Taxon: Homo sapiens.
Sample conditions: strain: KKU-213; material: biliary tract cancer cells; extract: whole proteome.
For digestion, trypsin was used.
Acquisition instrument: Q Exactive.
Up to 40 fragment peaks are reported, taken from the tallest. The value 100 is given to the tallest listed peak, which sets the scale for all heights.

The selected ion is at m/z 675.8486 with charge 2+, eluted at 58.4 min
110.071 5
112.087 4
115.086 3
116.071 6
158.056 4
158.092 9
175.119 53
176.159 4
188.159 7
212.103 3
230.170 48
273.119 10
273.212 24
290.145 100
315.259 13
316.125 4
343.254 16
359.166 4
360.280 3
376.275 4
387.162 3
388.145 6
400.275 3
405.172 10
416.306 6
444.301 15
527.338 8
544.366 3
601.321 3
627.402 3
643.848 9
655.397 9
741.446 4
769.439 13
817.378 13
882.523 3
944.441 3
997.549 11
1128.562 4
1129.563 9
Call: [+229.1629]-LTM[+15.9949]QNLN[+0.9840]DR
Reliability: likely, 80%
Not ruled out: [+229.1629]-ITM[+15.9949]QNLN[+0.9840]DR, unlikely, 20%
Measured neutral mass: 1349.683 Da
Fragment annotation for the first candidate:
mz,ion
112.087,imm(R-NH3)
158.092,y1-NH3
175.119,y1
230.170,intact tag
273.119,y2-NH3
290.145,y2
315.259,a1
343.254,b1
387.162,y3-H2O
388.145,y3-NH3
405.172,y3
416.306,a2
444.301,b2
527.338,b3-CH4SO
643.848,prec-CH4SO(2+)
655.397,b4-CH4SO
769.439,b5-CH4SO
882.523,b6-CH4SO
944.441,y8-CH4SO
997.549,b7-CH4SO